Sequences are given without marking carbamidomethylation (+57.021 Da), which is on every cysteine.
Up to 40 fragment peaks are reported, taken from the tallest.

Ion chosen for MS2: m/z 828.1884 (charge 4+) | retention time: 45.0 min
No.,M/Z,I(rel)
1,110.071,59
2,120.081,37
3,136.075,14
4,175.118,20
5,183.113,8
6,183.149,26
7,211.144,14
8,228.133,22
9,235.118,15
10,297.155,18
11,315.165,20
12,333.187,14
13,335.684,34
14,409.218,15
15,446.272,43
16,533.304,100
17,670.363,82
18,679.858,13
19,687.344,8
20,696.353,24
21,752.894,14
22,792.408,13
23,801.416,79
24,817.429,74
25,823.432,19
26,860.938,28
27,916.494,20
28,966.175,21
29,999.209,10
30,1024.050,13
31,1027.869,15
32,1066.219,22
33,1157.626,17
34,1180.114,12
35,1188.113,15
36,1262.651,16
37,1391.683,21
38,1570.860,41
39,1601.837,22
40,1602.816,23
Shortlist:
1. LNSVQSSERPLFLVHPIEGSTTVFHSLASR via the M+1 peak, 0.90
Mods: none
Molecular formula: C147H234N42O45
Monoisotopic mass: 3307.7313 Da
Intensity explained: 88%
Backbone bonds with an ion: 15 of 29
Taxon: Homo sapiens
Observed mass: 3308.724 Da (M+1 peak)
Fragment assignments: imm(H) = 110.07, imm(F) = 120.08, y1 = 175.12, internal PL-CO = 183.15, internal PL = 211.14, b2 = 228.13, internal HP = 235.12, b3-H2O = 297.16, b3 = 315.17, y3 = 333.19, y6++ = 335.68, y7++ = 409.22, y4 = 446.27, y5 = 533.30, y6 = 670.36, b12++ = 679.86, y13-H2O++ = 687.34, y13++ = 696.35, y14++ = 752.89, y15-H2O++ = 792.41, y15++ = 801.42, y7 = 817.43, p-H2O++++ = 823.43, y16-H2O++ = 860.94, y8 = 916.49, b18++ = 1024.05, y28+++ = 1027.87, b22-H2O++ = 1188.11, y12 = 1262.65, y13 = 1391.68, b14 = 1570.86, y15 = 1601.84

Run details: This sample is of Homo sapiens origin. Proteins were subjected to digestion with trypsin. Spectra were acquired by HCD fragmentation.